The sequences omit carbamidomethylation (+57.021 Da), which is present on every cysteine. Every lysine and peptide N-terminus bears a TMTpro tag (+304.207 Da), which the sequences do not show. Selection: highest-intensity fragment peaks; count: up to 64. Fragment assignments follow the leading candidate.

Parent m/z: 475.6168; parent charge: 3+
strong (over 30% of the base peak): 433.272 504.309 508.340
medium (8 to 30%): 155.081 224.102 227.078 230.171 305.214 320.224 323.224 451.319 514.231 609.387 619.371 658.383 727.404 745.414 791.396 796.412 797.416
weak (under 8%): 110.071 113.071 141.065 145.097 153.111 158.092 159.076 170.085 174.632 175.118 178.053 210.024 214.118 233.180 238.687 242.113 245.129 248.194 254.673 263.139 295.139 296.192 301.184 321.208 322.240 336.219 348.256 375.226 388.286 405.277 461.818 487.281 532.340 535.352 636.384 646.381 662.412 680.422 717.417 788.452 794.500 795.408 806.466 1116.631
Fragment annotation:
mz,ion
451.319,y1
508.340,y2
254.673,y2^2
609.387,y3
680.422,y4
433.272,b1
504.309,b2
658.383,b4
745.414,b5
296.192,y3-H2O^2
662.412,y4-H2O
375.226,y5-H2O^2
806.466,y6-H2O
487.281,b2-NH3
727.404,b5-H2O
405.277,a1
717.417,a5
141.065,int SA-H2O
155.081,int PG
159.076,int SA
224.102,int PGS-H2O
242.113,int PGS
305.214,tag ion
Proposed peptide: QAPGSATGK
Posterior probability: 0.99
PTMs: only the fixed ones; Calculated mass: 1423.8280 Da; Precursor error: +0.4 ppm; Matched intensity: 62%; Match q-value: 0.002; Observed mass: 1423.829 Da; Order taken from the database: P3-G4

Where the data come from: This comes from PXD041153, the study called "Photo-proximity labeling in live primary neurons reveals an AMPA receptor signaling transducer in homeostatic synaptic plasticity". Sample species: Rattus norvegicus. Photo-proximity labeling with antibody-conjugated flavin photocatalysts was used in live primary rat neurons to biotinylate and recover proteins near the GluA1 subunit of AMPA receptors. Enriched proteins were quantified by TMT multiplexed proteomics to find interactors, leading to a calcium sensor involved in homeostatic plasticity. The sample: material: primary neurons. Digested with trypsin. MS used: Orbitrap Exploris 480. Note that fragments of known charge are reported as if singly charged.